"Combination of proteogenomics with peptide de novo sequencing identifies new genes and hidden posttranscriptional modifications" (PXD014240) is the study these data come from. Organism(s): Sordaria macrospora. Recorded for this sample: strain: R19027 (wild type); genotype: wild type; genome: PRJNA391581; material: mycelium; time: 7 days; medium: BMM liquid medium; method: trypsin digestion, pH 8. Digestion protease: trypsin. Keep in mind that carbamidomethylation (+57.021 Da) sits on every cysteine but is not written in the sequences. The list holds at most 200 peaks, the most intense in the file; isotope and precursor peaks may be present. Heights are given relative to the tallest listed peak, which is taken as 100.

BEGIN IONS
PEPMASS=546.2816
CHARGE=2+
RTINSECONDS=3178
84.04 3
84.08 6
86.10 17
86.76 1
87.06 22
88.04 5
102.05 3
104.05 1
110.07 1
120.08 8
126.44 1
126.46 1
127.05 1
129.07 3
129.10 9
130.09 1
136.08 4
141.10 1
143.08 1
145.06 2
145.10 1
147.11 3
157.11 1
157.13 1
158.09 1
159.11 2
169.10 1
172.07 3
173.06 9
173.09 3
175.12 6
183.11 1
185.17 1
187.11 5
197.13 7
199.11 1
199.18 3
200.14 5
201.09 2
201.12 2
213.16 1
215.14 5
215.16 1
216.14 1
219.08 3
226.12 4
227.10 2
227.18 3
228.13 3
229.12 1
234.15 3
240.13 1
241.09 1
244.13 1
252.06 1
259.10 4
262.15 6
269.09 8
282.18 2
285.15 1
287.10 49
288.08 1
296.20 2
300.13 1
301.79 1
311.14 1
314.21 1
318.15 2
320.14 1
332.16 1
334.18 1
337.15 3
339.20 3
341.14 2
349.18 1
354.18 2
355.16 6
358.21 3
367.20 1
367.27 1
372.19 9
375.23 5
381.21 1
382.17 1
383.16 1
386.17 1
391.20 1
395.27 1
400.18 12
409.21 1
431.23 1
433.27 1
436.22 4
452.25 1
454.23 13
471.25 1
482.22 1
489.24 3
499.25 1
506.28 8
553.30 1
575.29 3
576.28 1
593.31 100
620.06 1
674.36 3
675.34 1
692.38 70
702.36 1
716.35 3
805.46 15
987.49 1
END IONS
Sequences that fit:
  DGNLVSMISR (99%)
Intensity explained: 72%
Bond coverage: 8 of 9
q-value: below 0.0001
From protein: Inosine-5'-monophosphate dehydrogenase (SMACR_02848, A0A8S8ZTT4)
Species: Sordaria macrospora
Observed mass: 1090.549 Da
Residues whose order the peaks leave open: D1-G2
Fragment ions: y1 175.12; y2 262.15; y3 375.23; y4 506.28; y5 593.31; y6 692.38; y7 805.46; b2 173.06; b3 287.10; b4 400.18; b5 499.25; y1-H2O 157.11; y1-NH3 158.09; y3-NH3 358.21; y5-H2O 575.29; y5-NH3 576.28; y6-H2O 674.36; b3-H2O 269.09; b4-H2O 382.17; b4-NH3 383.16; b5-NH3 482.22; a1 88.04; a2 145.06; a3 259.10; a4 372.19; internal-VS-CO 159.11; internal-VS-H2O 169.10; internal-GN 172.07; internal-IS-H2O 183.11; internal-LV-CO 185.17; internal-VS 187.11; internal-NL-CO 200.14; internal-IS 201.12; internal-LV 213.16; internal-SM 219.08; internal-NL 228.13; internal-GNL 285.15; internal-VSM 318.15; Imm-L/I 86.10; Imm-N 87.06; Imm-M 104.05